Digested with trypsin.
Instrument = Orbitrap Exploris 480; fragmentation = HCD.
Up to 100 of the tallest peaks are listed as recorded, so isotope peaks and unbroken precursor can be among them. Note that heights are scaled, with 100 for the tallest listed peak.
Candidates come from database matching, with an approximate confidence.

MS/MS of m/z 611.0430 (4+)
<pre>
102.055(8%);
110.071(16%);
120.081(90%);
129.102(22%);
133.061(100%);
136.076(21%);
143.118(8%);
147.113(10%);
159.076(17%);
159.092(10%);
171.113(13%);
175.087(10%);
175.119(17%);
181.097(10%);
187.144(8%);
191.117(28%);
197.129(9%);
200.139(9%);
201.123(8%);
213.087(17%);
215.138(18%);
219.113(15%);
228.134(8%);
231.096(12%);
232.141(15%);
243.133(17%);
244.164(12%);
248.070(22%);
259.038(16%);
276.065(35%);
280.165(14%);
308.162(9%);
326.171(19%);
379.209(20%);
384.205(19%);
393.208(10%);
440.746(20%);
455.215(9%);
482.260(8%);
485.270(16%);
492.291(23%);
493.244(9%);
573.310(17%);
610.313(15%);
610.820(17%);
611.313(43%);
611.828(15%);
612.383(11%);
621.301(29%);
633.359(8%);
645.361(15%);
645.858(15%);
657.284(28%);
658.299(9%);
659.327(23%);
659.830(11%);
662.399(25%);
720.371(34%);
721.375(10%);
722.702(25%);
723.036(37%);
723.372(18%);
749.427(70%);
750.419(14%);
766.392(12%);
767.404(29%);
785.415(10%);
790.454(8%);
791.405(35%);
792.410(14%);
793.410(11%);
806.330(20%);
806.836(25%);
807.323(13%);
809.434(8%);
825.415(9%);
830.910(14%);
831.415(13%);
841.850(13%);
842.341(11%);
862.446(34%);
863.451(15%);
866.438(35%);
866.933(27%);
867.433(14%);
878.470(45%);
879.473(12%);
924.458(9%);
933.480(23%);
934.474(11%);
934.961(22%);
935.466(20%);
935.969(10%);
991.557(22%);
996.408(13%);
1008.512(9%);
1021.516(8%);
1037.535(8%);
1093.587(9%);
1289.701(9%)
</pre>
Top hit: DC(cam)PTVHAETLGDAIDRWDITR (prob. 0.90)
Modified residues: carbamidomethylation on C2 | Molecular formula: C103H161N31O36S | Calculated monoisotopic mass: 2440.1441 Da | Precursor error: -0.5 ppm | Explained intensity: 22% | Order not fixed by the main ion series: D1-C2, P3-V5, T9-L10, G11-D12, A13-T20
Fragment ions: 175.119: y1, 573.310: y9^2, 659.327: y11^2, 766.392: y13^2, 830.910: y14^2, 866.438: y15^2, 934.961: y16^2, 722.702: y19^3, 276.065: b2, 248.070: a2, 102.055: E immonium, 110.071: H immonium, 159.092: W immonium, 659.830: y11^2+i, 723.036: y19^3+i, 723.372: y19^3+2i, 831.415: y14^2+i, 866.933: y15^2+i, 867.433: y15^2+2i, 935.466: y16^2+i, 935.969: y16^2+2i
Probable co-eluting peptide: QVSLAQASLAAAVQQM(ox)AK, charge 3, m/z 611.00; its peaks: 147.113: y1, 228.134: b2, 493.244: y4, 621.301: y5, 720.371: y6, 785.415: b8, 791.405: y7, 862.446: y8, 933.480: y9